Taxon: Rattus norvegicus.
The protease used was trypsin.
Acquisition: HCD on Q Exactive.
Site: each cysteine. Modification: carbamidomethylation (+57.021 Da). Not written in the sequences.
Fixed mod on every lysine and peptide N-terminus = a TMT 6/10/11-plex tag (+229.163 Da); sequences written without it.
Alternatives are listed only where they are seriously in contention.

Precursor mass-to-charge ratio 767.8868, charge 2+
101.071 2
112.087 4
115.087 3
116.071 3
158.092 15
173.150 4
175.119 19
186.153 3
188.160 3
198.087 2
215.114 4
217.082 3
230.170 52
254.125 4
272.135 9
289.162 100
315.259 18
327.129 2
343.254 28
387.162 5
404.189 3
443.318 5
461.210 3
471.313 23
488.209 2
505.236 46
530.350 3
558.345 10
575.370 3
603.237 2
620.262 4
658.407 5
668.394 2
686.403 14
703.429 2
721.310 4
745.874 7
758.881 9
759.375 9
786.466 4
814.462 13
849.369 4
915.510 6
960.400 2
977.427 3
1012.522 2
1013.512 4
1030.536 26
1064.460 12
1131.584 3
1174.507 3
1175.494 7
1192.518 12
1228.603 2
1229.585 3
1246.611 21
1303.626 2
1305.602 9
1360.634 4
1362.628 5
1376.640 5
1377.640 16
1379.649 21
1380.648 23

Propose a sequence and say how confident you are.
- LQSQQTDTDGGR [0.99]

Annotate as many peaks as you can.
immonium Q 101.071, immonium R-NH3 112.087, y1-NH3 158.092, y1 175.119, y2-NH3 215.114, int TD 217.082, whole tag 230.170, y3-NH3 272.135, y3 289.162, a1 315.259, b1 343.254, y4-NH3 387.162, y4 404.189, a2 443.318, b2 471.313, y5-NH3 488.209, y5 505.236, a3 530.350, b3 558.345, y6-NH3 603.237, y6 620.262, a4 658.407, b4-H2O 668.394, b4 686.403, y7 721.310, p-H2O(2+) 758.881, p-NH3(2+) 759.375, a5 786.466, b5 814.462, y8 849.369, b6 915.510, y9-NH3 960.400, y9 977.427, b7-H2O 1012.522, b7-NH3 1013.512, b7 1030.536, y10 1064.460, b8 1131.584, y11-H2O 1174.507, y11-NH3 1175.494, y11 1192.518, b9-H2O 1228.603, b9-NH3 1229.585, b9 1246.611, b10 1303.626

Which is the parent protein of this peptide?
WD repeat-containing protein 44 (Wdr44, Q9R037), residues 404 to 415.